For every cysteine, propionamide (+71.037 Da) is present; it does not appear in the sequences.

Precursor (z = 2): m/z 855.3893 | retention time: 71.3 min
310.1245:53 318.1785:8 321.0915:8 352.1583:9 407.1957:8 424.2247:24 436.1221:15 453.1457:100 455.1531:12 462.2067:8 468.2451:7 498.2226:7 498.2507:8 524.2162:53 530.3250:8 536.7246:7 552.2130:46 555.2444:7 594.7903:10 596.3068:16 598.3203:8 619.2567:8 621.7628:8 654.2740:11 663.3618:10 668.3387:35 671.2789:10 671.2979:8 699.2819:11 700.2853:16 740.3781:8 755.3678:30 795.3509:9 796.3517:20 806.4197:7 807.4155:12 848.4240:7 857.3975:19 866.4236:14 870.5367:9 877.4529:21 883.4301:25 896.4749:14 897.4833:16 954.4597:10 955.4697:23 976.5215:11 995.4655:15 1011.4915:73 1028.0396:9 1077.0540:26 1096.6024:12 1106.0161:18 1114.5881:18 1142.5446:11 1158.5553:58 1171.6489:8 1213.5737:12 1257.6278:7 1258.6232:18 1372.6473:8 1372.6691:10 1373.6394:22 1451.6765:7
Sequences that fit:
1) CYDVFGAQSPFGGYK [99%]
Modified residues: only the fixed ones
Intensity explained: 48%
Bond coverage: 9 of 14
Protein: Aldehyde dehydrogenase, mitochondrial (ALDH2, P05091)
Precursor neutral mass: 1708.764 Da
Assignments: 453.1457 is b3, 1011.4915 is y10, 1158.5553 is y11, 524.2162 is a4, 310.1245 is a2, 552.2130 is b4, 668.3387 is y6, 755.3678 is y7, 883.4301 is y8, 424.2247 is y4, 699.2819 is b5, 954.4597 is y9, 407.1957 is y4-NH3, 1372.6473 is y13, 1257.6278 is y12

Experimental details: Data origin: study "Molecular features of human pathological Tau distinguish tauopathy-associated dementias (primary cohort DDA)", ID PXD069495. The sample was sourced from Homo sapiens. Recorded for this sample: material: cerebral cortex; clinical group: chronic traumatic encephalopathy; extract: sarkosyl-insoluble fraction. The digest was prepared with trypsin. Which instrument? timsTOF Pro.